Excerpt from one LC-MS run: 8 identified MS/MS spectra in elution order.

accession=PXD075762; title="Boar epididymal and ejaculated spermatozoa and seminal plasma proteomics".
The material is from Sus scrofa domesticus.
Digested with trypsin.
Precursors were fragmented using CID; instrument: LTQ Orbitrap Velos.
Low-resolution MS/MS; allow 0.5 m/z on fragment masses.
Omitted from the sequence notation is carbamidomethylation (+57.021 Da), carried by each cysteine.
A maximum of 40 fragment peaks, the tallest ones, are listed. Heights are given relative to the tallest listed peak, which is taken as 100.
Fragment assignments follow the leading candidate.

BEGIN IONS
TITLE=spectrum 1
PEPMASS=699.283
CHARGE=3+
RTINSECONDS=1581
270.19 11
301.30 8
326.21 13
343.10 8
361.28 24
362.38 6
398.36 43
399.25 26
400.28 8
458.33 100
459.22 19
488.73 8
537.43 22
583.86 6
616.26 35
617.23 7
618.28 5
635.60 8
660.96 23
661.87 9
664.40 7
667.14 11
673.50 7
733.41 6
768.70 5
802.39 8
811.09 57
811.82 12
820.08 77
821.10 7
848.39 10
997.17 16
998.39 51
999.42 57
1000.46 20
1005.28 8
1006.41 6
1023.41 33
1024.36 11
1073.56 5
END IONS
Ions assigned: y3 458.33; b13^2 820.08; b13-H2O^2 811.09; b8 1023.41; y8^2 537.43; y3 13C 459.22; b8 13C 1024.36; y6 848.39; y7^2 488.73; y5 733.41; y12^2 768.70; y8 1073.56
Best candidate: QRDCSSCEPKDCDWRP (very likely)
Molecular formula: C82H126N28O31S3; Backbone bonds with an ion: 6 of 15; Observed mass: 2094.827 Da

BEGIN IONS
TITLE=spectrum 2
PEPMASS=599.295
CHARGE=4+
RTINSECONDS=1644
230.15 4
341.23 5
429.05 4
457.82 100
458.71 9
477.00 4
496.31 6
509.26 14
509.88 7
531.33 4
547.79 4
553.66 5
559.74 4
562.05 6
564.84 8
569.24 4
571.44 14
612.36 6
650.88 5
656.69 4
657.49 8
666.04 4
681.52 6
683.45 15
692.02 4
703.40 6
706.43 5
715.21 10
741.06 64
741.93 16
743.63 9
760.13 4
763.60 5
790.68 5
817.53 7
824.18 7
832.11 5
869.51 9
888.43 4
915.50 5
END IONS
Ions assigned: y7^2 457.82; b14^2 or b20^3 741.06; b13^2 683.45; y12^2 715.21; b8 or b16^2 869.51; y5 657.49; y6 817.53; y13^2 763.60; y14^2 832.11; y11^2 650.88; b10^2 547.79
Best candidate: SQATKSEHPQVTADPCAPWKR (very likely)
Molecular formula: C102H160N32O33S; Backbone bonds with an ion: 8 of 20; Observed mass: 2393.151 Da

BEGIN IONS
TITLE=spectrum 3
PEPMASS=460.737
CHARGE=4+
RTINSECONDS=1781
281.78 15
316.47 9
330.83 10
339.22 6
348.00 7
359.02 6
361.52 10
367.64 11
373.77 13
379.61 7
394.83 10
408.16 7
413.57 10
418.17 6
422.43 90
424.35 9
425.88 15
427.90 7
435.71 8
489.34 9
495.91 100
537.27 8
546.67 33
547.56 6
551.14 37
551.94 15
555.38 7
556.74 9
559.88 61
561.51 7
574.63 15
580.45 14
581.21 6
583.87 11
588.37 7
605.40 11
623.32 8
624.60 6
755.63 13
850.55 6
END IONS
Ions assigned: y8^2 495.91; y7^2 422.43; y9^2 559.88; y13^3 or y4 546.67; b7^2 425.88; y14^3 580.45; y12^2 755.63; y9^3 or y6^2 373.77; b5-H2O 605.40; b5 623.32; y3 418.17; b7 850.55
Best candidate: TTKYEVQFPAEKENR (near certain)
Molecular formula: C81H126N22O27; Backbone bonds with an ion: 7 of 14; Observed mass: 1838.919 Da

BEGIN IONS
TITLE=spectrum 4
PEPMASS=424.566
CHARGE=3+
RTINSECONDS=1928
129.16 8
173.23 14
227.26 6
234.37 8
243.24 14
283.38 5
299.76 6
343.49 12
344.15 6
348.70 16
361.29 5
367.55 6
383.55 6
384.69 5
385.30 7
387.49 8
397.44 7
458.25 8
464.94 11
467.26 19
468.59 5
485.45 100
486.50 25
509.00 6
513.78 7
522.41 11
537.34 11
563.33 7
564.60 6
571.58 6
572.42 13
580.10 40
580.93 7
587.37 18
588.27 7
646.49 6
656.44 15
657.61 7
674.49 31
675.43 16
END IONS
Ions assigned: y4 485.45; y10^2 580.10; b6 674.49; y4 13C 486.50; b5 587.37; b6 13C 675.43; y9^3 348.70; b6-H2O 656.44; y2-NH3 or y4^2 243.24; y6^2 343.49; y9^2 522.41; y8^2 464.94; y1-H2O 129.16; b5 13C 588.27; b10^2 563.33; b6-H2O 13C 657.61; y5^2 299.76; b3 344.15
Best candidate: (ac)-ADDKDSLPKLK (near certain)
Molecular formula: C55H94N14O20; Backbone bonds with an ion: 7 of 10; Protein match: SLC35A4 upstream open reading frame protein (LOC102167522, A0A8D1PDT0); Observed mass: 1270.676 Da

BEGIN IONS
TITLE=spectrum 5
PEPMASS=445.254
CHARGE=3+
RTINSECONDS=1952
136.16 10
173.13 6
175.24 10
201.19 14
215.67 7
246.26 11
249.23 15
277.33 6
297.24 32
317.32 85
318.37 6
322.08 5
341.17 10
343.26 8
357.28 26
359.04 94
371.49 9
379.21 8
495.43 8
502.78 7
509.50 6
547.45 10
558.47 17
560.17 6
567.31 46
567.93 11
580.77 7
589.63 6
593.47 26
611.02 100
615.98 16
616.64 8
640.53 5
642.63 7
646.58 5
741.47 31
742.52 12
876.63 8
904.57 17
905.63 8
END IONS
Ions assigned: y11^2 611.02; y3 317.32; y10^2 567.31; y5^2 297.24; b7 741.47; y5 593.47; b8 904.57; y10-H2O^2 558.47; b2 201.19; b7 13C 742.52; y2 246.26; y1 175.24; imm. Y 136.16; b7^2 371.49; y8 876.63; b8 13C 905.63; y9^2 502.78; y4^2 215.67; b6 642.63; b9^2 509.50; a2 173.13
Best candidate: ISEKPSVYLAAR (near certain)
Molecular formula: C60H100N16O18; Backbone bonds with an ion: 10 of 11; Observed mass: 1332.740 Da

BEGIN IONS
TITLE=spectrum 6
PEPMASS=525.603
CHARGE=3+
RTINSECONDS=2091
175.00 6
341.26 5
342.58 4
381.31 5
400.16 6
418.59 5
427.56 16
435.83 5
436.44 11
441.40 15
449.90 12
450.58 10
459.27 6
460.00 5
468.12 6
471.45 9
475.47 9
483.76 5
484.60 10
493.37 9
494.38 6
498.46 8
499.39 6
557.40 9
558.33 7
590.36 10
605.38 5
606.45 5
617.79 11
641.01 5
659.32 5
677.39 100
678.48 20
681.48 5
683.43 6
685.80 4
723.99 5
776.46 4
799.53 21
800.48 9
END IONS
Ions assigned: y5 677.39; b7 799.53; y5 13C 678.48; b8^2 449.90; y10^2 617.79; y4 590.36; b9^2 493.37; y3 475.47; b5 557.40; b7 13C 800.48; y5-H2O 659.32; b3 341.26; y12^2 723.99; y6 776.46
Best candidate: KLVTDQNVSDNWR (near certain)
Molecular formula: C67H107N21O23; Backbone bonds with an ion: 7 of 12; Protein match: Low molecular weight phosphotyrosine protein phosphatase (ACP1, A0A8D1TEC2); Observed mass: 1573.787 Da

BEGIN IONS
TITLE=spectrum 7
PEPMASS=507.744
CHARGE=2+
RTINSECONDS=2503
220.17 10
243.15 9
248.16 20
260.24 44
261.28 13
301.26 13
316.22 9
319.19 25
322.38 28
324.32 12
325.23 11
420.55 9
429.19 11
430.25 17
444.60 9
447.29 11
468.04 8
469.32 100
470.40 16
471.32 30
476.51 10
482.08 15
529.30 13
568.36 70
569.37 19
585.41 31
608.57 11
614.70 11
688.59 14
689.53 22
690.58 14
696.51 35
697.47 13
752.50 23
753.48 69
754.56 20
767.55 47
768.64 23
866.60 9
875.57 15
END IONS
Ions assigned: y3 469.32; y4 568.36; y6 767.55; y5 696.51; y2 322.38; b3 319.19; y6 13C 768.64; b2 248.16; y4 13C 569.37; b4-NH3 430.25; y3 13C 470.40; b3-H2O 301.26; b5-NH3 529.30; y5 13C 697.47; b4-H2O 429.19; b4 447.29; a2 220.17
Best candidate: CSAQVFFR (near certain)
Molecular formula: C45H67N13O12S; Backbone bonds with an ion: 5 of 7; Observed mass: 1013.473 Da

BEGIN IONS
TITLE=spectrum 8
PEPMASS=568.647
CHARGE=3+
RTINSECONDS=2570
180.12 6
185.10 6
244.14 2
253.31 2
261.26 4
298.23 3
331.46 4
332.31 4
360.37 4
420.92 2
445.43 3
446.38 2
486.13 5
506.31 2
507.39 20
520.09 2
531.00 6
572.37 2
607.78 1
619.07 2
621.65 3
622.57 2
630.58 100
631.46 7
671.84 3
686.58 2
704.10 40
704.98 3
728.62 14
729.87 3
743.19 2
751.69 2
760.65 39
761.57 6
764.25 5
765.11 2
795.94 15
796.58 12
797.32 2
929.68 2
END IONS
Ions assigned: y10^2 630.58; y11^2 704.10; y12^2 760.65; y12^3 507.39; y13^2 795.94; b2 185.10; y2 331.46; b4 445.43; b3 298.23
Best candidate: IALM(ox)PLFQAEKDRR (near certain)
Molecular formula: C75H126N22O21S; Backbone bonds with an ion: 5 of 13; Observed mass: 1702.919 Da